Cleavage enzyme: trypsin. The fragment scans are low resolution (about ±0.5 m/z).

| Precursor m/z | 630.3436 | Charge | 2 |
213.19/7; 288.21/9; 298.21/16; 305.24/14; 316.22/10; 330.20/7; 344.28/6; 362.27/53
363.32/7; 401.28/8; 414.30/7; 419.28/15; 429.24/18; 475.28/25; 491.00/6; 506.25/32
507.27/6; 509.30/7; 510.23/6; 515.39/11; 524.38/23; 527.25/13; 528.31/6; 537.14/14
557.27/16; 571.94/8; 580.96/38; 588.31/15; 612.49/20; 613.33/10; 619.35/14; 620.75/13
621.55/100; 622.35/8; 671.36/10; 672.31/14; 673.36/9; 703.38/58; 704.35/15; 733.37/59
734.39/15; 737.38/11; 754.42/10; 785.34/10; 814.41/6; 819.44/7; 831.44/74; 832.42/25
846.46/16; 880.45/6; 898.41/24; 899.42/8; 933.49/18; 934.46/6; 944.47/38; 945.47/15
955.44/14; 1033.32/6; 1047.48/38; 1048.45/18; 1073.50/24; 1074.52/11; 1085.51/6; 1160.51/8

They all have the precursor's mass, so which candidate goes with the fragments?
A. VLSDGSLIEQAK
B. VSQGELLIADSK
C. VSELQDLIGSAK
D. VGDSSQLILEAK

Answer: C
b and y ions matched in the spectrum: 9 for A, 5 for B, 18 for C and 3 for D.

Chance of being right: 99%
Fragment ions: 305.24 is y3 | 362.27 is y4 | 475.28 is y5 | 588.31 is y6 | 703.38 is y7 | 831.44 is y8 | 944.47 is y9 | 1073.50 is y10 | 1160.51 is y11 | 580.96 is y11²⁺ | 316.22 is b3 | 429.24 is b4 | 557.27 is b5 | 672.31 is b6 | 785.34 is b7 | 898.41 is b8 | 955.44 is b9 | 344.28 is y4-H2O | 814.41 is y8-NH3 | 571.94 is y11-H2O²⁺ | 298.21 is b3-H2O | 880.45 is b8-H2O | 401.28 is a4 | 1085.51 is a11 | 288.21 is a3 or y3-NH3 | 621.55 is prec-H2O²⁺ | 363.32 is y4 isotope | 704.35 is y7 isotope | 832.42 is y8 isotope | 899.42 is b8 isotope | 945.47 is y9 isotope | 1074.52 is y10 isotope